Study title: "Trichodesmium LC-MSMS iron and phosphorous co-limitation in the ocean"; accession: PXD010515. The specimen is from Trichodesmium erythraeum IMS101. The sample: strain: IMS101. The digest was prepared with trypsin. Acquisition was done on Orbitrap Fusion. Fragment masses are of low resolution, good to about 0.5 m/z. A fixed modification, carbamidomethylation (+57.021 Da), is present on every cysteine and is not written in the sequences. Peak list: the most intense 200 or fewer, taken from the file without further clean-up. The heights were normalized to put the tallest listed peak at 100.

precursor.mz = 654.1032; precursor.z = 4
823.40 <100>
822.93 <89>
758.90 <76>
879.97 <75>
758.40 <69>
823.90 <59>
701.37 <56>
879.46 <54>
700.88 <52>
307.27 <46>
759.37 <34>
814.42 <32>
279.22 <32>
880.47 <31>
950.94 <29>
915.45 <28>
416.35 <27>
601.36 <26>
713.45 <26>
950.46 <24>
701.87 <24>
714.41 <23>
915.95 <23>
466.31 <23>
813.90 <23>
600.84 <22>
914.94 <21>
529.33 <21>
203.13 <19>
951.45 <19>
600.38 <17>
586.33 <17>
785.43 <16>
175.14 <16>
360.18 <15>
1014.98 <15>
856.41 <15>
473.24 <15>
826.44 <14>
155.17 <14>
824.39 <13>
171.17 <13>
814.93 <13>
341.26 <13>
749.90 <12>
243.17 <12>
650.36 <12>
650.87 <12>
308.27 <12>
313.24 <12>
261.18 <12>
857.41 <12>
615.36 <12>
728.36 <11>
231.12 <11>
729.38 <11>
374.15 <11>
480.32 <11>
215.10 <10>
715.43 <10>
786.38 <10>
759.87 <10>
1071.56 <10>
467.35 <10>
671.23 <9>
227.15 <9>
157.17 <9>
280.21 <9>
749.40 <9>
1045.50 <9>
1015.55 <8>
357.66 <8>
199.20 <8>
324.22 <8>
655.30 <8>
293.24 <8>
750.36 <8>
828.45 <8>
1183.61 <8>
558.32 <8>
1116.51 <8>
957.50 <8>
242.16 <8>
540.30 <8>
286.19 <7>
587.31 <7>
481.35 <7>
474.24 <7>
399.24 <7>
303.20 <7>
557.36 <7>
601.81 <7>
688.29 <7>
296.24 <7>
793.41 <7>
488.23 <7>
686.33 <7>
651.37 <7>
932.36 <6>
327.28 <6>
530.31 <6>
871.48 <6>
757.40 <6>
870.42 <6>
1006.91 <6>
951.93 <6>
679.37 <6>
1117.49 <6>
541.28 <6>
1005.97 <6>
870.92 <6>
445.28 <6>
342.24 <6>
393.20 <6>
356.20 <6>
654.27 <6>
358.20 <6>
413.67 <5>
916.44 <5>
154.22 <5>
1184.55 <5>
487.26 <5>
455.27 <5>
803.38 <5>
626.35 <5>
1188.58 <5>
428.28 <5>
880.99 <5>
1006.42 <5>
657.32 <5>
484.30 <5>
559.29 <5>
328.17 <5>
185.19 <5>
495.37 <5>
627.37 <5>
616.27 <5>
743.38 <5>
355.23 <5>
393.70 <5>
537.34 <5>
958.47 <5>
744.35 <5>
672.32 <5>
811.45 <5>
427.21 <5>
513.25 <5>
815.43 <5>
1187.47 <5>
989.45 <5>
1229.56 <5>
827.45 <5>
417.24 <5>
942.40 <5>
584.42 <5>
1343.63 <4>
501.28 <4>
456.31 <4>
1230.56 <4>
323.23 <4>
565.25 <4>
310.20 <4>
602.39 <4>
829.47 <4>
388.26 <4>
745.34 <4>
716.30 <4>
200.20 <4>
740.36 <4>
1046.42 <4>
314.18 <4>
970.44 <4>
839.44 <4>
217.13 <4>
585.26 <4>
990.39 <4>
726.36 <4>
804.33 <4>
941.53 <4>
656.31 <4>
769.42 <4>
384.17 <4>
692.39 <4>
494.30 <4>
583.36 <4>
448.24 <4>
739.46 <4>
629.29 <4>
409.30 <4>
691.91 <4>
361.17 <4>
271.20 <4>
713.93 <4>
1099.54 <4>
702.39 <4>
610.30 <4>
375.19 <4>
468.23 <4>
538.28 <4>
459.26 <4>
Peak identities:
* 175.14 = y(1) +R
* 303.20 = y(2) +Q
* 416.35 = y(3) +L
* 529.33 = y(4) +I
* 600.38 = y(5) +A
* 713.45 = y(6) +L
* 828.45 = y(7) +D
* 957.50 = y(8) +E
* 650.36 = y(11) 2+ +VSR
* 701.37 = y(12) 2+ +T
* 758.90 = y(13) 2+ +D
* 823.40 = y(14) 2+ +E
* 879.97 = y(15) 2+ +I
* 915.45 = y(16) 2+ +A
* 950.46 = y(17) 2+ +A
* 1014.98 = y(18) 2+ +Q
* 1071.56 = y(19) 2+ +L
* 231.12 = b(2) +VM
* 360.18 = b(3) +E
* 473.24 = b(4) +L
* 586.33 = b(5) +L
* 785.43 = b(7) +QA
* 856.41 = b(8) +A
* 157.17 = y(1)-H2O
* 203.13 = a(2)
* 361.17 = b(3) M+1
* 417.24 = y(3) M+1
* 530.31 = y(4) M+1
* 587.31 = b(5) M+1
* 786.38 = b(7) M+1
* 829.47 = y(7) M+1
* 958.47 = y(8) M+1
First choice: VMELLQAAIEDTVSREDLAILQR
ID confidence: 99%
Mods: none
Chemical formula: C112H193N31O38S
Calculated monoisotopic mass: 2612.3844 Da
Error: -0.3 ppm
Share of listed intensity explained: 29%
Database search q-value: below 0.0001
From protein: Carbohydrate-selective porin OprB (Tery_1234, Q116J0)
Measured neutral mass: 2612.384 Da